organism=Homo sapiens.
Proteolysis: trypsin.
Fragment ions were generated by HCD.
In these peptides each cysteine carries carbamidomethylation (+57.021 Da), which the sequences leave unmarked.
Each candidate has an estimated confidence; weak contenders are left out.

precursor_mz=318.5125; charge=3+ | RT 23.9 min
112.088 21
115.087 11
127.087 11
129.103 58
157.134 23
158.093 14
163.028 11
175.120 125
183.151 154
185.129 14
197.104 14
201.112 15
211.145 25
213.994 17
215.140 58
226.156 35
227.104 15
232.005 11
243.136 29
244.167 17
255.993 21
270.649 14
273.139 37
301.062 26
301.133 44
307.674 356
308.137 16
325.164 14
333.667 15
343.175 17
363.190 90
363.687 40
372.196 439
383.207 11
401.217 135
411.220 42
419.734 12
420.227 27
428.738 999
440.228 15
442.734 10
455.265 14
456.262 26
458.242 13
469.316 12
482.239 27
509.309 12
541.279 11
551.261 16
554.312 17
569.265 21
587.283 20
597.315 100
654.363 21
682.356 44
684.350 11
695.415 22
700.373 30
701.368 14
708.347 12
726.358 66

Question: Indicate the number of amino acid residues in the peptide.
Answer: Length: 8 residues.

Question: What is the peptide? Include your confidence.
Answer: PLEGRPER (prob. 99%)

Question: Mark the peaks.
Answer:
Imm-R-NH3: 112.088
y1-NH3+: 158.093
y1+: 175.120
a2+: 183.151
y3++: 201.112
b2+: 211.145
internal-LE-CO: 215.140
internal-PE: 227.104
internal-LE: 243.136
y4-NH3++: 270.649
y5++: 307.674
internal-EGR-H2O: 325.164
internal-EGR: 343.175
y6-H2O++: 363.190
y6++: 372.196
y3-H2O+: 383.207
y3+: 401.217
y7-H2O++: 419.734
y7-NH3++: 420.227
y7++: 428.738
internal-EGRP: 440.228
internal-LEGR: 456.262
y5-NH3+: 597.315
y6-NH3+: 726.358

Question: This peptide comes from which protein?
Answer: Chromodomain-helicase-DNA-binding protein 4 (CHD4, Q14839), residues 534 to 541.